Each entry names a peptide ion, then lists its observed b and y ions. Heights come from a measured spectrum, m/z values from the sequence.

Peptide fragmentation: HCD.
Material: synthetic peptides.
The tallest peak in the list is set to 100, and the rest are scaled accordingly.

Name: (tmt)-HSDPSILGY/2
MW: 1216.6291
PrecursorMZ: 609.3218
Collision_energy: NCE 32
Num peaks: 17
182.081 25 y1
239.103 27 y2
333.674 10 b4++
352.187 10 y3
367.229 7 b1
377.190 59 b5++
433.732 13 b6++
454.261 5 b2
490.274 3 b7++
518.785 4 b8++
569.288 88 b3
649.356 1 y6
666.341 4 b4
753.373 100 b5
866.457 96 b6
979.541 15 b7
1036.562 9 b8

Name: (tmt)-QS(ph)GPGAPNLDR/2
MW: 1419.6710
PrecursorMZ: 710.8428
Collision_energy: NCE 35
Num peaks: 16
175.119 100 y1
290.146 6 y2
358.229 45 b1
403.230 5 y3
525.227 7 b2
582.249 2 b3
614.326 27 y5
685.363 8 y6
736.323 5 b5
742.384 3 y7
807.360 17 b6
839.437 19 y8
896.458 49 y9
1018.456 3 b8
1131.540 3 b9
1246.567 5 b10

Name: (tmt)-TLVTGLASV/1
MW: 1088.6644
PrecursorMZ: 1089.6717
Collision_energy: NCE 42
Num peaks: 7
205.118 2 y2
331.218 100 b1
444.302 81 b2
543.370 30 b3
644.418 14 b4
701.440 17 b5
814.524 3 b6

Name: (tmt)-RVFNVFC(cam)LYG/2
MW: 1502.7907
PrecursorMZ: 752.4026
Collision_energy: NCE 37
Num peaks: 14
239.103 18 y2
386.271 5 b1
423.263 23 b5++
485.340 2 b2
496.798 39 b6++
576.813 100 b7++
632.408 3 b3
633.355 18 b8++
714.887 3 b9++
746.451 15 b4
845.519 17 b5
992.588 22 b6
1152.619 17 b7
1265.703 7 b8

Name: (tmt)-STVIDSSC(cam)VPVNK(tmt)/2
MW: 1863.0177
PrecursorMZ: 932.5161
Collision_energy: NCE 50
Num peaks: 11
317.202 74 b1
376.276 18 y1
418.250 100 b2
490.319 24 y2
517.318 57 b3
589.387 3 y3
630.402 16 b4
686.440 8 y4
745.429 42 b5
832.461 8 b6
919.493 3 b7

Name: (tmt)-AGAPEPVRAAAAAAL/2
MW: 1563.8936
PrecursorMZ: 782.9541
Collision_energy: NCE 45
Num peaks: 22
132.102 9 y1
203.139 7 y2
301.207 38 b1
358.229 64 b2
429.266 68 b3
504.295 7 b8++
526.319 6 b4
539.814 2 b9++
575.333 4 b10++
610.851 4 b11++
646.370 5 b12++
655.361 100 b5
681.888 2 b13++
714.426 4 y8
752.414 3 b6
813.494 1 y9
851.482 7 b7
910.547 19 y10
1039.589 1 y11
1136.642 7 y12
1207.679 2 y13
1264.701 4 y14

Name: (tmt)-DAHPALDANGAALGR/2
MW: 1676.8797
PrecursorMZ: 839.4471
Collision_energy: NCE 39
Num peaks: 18
175.119 36 y1
345.197 67 b1
416.234 80 b2
475.251 18 b7++
487.299 6 y5
553.293 68 b3
596.301 18 b10++
631.820 8 b11++
667.339 7 b12++
721.383 6 b5
729.400 85 y8
844.427 14 y9
949.494 10 b7
957.511 5 y10
1028.548 12 y11
1125.601 100 y12
1262.633 12 b11
1333.697 16 y14

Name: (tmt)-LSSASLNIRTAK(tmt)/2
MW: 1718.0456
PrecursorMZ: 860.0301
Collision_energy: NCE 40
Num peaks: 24
343.254 100 b1
376.276 90 y1
430.286 58 b2
447.313 42 y2
517.318 48 b3
548.361 55 y3
586.353 16 b9++
588.355 45 b4
636.877 6 b10++
645.391 10 y10++
672.396 6 b11++
675.387 61 b5
704.462 16 y4
788.472 29 b6
817.546 16 y5
902.514 68 b7
931.589 10 y6
1015.599 29 b8
1044.673 10 y7
1131.705 26 y8
1202.742 26 y9
1272.747 13 b10
1289.774 32 y10
1376.806 81 y11

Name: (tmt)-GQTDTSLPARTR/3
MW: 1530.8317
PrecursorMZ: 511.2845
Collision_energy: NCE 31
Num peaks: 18
175.119 8 y1
276.167 2 y2
300.682 15 y5++
357.224 5 y6++
400.741 2 y7++
415.250 3 b2
451.264 100 y8++
503.305 1 y4
516.298 4 b3
600.358 24 y5
628.843 3 b10++
631.325 53 b4
679.367 5 b11++
713.442 1 y6
732.373 5 b5
819.405 18 b6
901.521 1 y8
932.489 5 b7

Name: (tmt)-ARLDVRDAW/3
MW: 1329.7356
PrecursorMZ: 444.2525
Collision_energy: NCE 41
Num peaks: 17
205.097 15 y1
229.158 23 b2++
276.134 3 y2
285.700 2 b3++
301.207 15 b1
343.213 100 b4++
392.748 8 b5++
457.308 4 b2
470.798 3 b6++
547.262 5 y4
563.830 1 b8++
570.393 2 b3
646.331 30 y5
685.419 6 b4
761.358 7 y6
784.488 3 b5
874.442 3 y7

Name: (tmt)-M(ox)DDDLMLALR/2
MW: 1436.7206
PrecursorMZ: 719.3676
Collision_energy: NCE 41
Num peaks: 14
175.119 100 y1
288.203 11 y2
359.240 10 y3
472.324 9 y4
603.365 7 y5
607.260 2 b3
716.449 63 y6
722.286 9 b4
831.476 31 y7
835.370 12 b5
946.503 22 y8
966.411 9 b6
1061.530 17 y9
1079.495 1 b7

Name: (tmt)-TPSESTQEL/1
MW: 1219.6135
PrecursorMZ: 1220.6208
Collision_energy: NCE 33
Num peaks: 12
132.102 2 y1
331.218 100 b1
389.203 3 y3
428.271 2 b2
490.251 2 y4
515.303 16 b3
644.345 54 b4
731.377 29 b5
832.425 27 b6
890.410 47 y8
960.484 36 b7
1089.526 43 b8

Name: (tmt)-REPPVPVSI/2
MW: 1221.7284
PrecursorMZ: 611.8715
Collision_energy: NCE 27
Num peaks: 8
415.255 2 y4
453.274 1 b6++
502.808 3 b7++
515.314 1 b2
546.324 2 b8++
612.367 100 b3
708.429 1 y7
808.488 2 b5

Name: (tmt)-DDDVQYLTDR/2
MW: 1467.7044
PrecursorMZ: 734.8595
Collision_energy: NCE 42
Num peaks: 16
175.119 92 y1
290.146 8 y2
345.197 19 b1
391.194 15 y3
460.224 27 b2
504.278 9 y4
575.251 100 b3
667.341 6 y5
674.319 37 b4
795.400 4 y6
802.378 48 b5
894.468 25 y7
965.441 14 b6
1009.495 9 y8
1078.525 2 b7
1124.522 7 y9